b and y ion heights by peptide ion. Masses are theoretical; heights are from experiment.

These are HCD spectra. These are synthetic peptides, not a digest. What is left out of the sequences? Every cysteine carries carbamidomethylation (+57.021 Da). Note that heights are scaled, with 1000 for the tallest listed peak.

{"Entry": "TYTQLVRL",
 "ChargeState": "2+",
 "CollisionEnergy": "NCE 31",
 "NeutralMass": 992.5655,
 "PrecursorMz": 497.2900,
 "peaks": {"132.1019": [20, "y1"], "265.1183": [210, "b2"], "288.2030": [100, "y2"], "366.1660": [30, "b3"], "387.2714": [130, "y3"], "500.3555": [280, "y4"], "628.4141": [270, "y5"], "729.4617": [1000, "y6"], "892.5251": [50, "y7"]}}

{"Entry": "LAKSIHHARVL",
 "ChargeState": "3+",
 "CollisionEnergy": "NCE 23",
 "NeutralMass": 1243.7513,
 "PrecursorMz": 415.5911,
 "peaks": {"132.1019": [20, "y1"], "185.1284": [140, "b2"], "298.1874": [410, "y5(2+)"], "325.7029": [70, "b6(2+)"], "366.7168": [70, "y6(2+)"], "387.2714": [30, "y3"], "394.2323": [40, "b7(2+)"], "423.2589": [50, "y7(2+)"], "458.3085": [150, "y4"], "466.7749": [250, "y8(2+)"], "530.8223": [920, "y9(2+)"], "557.3356": [30, "b10(2+)"], "566.3409": [1000, "y10(2+)"], "595.3674": [290, "y5"], "650.3984": [130, "b6"], "732.4264": [40, "y6"], "932.5425": [30, "y8"]}}

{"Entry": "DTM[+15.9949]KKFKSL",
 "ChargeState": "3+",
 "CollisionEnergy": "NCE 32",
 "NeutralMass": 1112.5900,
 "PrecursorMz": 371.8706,
 "peaks": {"132.1019": [1000, "y1"], "217.0819": [351, "b2"], "219.1339": [905, "y2"], "311.6998": [81, "y5(2+)"], "347.2289": [527, "y3"], "364.1173": [68, "b3"], "375.7473": [216, "y6(2+)"], "448.2390": [270, "b7(2+)"], "449.2650": [406, "y7(2+)"], "491.7549": [162, "b8(2+)"], "494.2973": [500, "y4"], "499.7888": [378, "y8(2+)"], "620.3073": [81, "b5"], "622.3923": [676, "y5"], "750.4872": [432, "y6"], "767.3756": [81, "b6"]}}